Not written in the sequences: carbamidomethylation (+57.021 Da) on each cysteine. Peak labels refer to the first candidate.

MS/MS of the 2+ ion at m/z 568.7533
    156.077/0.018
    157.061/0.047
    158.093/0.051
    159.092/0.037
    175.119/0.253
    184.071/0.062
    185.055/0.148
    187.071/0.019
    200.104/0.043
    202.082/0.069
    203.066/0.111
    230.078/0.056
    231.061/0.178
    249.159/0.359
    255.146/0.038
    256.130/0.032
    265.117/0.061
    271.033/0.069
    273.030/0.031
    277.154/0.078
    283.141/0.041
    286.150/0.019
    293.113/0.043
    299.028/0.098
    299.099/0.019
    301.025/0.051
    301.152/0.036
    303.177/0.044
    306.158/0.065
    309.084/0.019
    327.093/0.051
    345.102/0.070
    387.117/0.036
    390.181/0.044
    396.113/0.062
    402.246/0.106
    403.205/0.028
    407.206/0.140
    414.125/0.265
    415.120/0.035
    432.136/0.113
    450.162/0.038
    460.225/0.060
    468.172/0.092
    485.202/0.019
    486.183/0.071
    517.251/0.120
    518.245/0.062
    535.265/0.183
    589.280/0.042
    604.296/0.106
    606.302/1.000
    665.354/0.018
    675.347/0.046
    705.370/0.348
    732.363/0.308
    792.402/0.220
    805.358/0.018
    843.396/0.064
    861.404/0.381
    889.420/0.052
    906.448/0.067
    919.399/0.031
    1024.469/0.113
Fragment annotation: 175.119: y1 | 306.158: y2 | 407.206: y3 | 535.265: y4 | 606.302: y5 | 705.370: y6 | 792.402: y7 | 906.448: y8 | 231.061: b2 | 345.102: b3 | 432.136: b4 | 158.093: y1-NH3 | 390.181: y3-NH3 | 517.251: y4-H2O | 589.280: y5-NH3 | 889.420: y8-NH3 | 327.093: b3-H2O | 414.125: b4-H2O | 203.066: a2 | 184.071: int NS-H2O | 200.104: int AQ | 202.082: int NS | 230.078: int DN | 283.141: int NSV-H2O | 301.152: int NSV
Suggested sequence: DDNSVAQTMR - 99%
Elemental formula: C43H73N15O19S; Bonds covered: 8 of 9; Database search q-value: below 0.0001; Source protein: NADH ubiquinone oxidoreductase, putative (SPO3772, Q5LLZ2); Location: 60-69; Organism: Ruegeria pomeroyi; Order not shown by the fragments: none

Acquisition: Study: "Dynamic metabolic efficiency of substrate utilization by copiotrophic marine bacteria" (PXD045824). Species in the dataset: Alteromonas macleodii and Ruegeria pomeroyi DSS-3. Experimental condition: strain: DSS-3; material: cells; medium: acetate. Proteolytic enzyme: trypsin. What were the spectra measured on? Orbitrap Fusion.